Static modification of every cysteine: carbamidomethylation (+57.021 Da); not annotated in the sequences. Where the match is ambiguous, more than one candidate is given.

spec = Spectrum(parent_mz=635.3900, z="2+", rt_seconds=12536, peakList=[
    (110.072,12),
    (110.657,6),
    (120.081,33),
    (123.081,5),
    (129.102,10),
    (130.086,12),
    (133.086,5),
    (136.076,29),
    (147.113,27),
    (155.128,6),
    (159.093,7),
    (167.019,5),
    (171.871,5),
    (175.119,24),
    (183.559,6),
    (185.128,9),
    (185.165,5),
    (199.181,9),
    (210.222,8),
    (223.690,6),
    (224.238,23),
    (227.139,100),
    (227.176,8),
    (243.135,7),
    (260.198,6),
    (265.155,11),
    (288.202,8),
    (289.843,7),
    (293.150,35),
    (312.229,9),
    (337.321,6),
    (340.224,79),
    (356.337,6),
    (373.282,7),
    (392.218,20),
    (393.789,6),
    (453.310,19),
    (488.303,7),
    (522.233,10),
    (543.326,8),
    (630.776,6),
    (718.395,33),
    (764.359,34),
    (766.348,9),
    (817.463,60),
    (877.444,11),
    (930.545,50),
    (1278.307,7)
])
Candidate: [Acetyl]-ALLLVTEDILK, 0.99
Mods: acetylation on the N-terminus
Formula: C59H104N12O18
Calculated monoisotopic mass: 1268.7592 Da
Error: +5.0 ppm
Bond coverage: 8 of 10
Source protein: Glycine N-acyltransferase-like protein 1 (GLYATL1, Q969I3)
Residues: 130-140
Taxon: Homo sapiens
Neutral mass: 1268.765 Da
Order taken from the database: A1-L2, T6-E7
Fragment ions:
| m/z | ion |
|---|---|
| 129.102 | y1-H2O+ |
| 130.086 | y1-NH3+ |
| 147.113 | y1+ |
| 199.181 | internal LL-CO |
| 227.139 | b2+ |
| 227.176 | internal LL |
| 260.198 | y2+ |
| 312.229 | a3+ |
| 340.224 | b3+ |
| 373.282 | y3+ |
| 453.310 | b4+ |
| 488.303 | y4+ |
| 718.395 | y6+ |
| 817.463 | y7+ |
| 930.545 | y8+ |

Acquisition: The sample was taken from Homo sapiens. Recorded for this sample: material: prostate tissue, formalin-fixed paraffin-embedded; method: Super-SILAC spike-in standard, SAX fractionation, Q Exactive; extract: whole cell protein extract, FASP digest. Protease used: trypsin. The method of fragmentation was HCD.